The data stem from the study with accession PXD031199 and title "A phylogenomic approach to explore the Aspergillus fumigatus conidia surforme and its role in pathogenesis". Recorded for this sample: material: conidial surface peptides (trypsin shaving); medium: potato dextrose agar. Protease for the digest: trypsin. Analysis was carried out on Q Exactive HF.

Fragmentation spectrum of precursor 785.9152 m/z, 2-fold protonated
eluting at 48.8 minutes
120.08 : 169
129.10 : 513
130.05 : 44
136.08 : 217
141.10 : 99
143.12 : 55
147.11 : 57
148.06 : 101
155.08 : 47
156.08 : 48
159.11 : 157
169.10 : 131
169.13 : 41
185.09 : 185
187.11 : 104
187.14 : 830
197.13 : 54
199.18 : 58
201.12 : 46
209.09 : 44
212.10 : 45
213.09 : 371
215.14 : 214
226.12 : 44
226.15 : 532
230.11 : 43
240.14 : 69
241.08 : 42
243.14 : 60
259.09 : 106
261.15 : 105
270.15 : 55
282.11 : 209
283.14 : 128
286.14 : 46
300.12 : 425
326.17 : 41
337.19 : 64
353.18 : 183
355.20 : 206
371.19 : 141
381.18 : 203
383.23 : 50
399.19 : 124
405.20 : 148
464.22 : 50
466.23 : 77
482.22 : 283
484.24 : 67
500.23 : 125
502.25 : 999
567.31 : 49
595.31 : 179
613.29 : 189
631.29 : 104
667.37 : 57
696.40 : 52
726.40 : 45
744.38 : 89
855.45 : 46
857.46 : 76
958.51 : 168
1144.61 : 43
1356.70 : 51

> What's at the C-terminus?
Glutamate [E].

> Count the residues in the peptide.
14 residues long.

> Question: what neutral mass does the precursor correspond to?
Evaluating 2 × (m/z − 1.00728) gives 1569.816 Da.

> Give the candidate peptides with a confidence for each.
{"TLPDSVTIIEPKEE": "very high, 99%"}

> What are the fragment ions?
y1-H2O = 130.05; y1 = 148.06; a2 = 187.14; b2-H2O = 197.13; b2 = 215.14; y2-H2O = 259.09; int PDS-H2O = 282.11; int PDS = 300.12; int LPD = 326.17; int EPK-H2O = 337.19; int EPK = 355.20; int PDSV = 399.19; y3 = 405.20; y4-H2O = 484.24; int PDSVT = 500.23; y4 = 502.25; b6-H2O = 595.31; y5 = 631.29; y6 = 744.38; y7 = 857.46; y8 = 958.51; y10 = 1144.61; y12 = 1356.70

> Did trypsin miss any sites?
1 missed, following K12.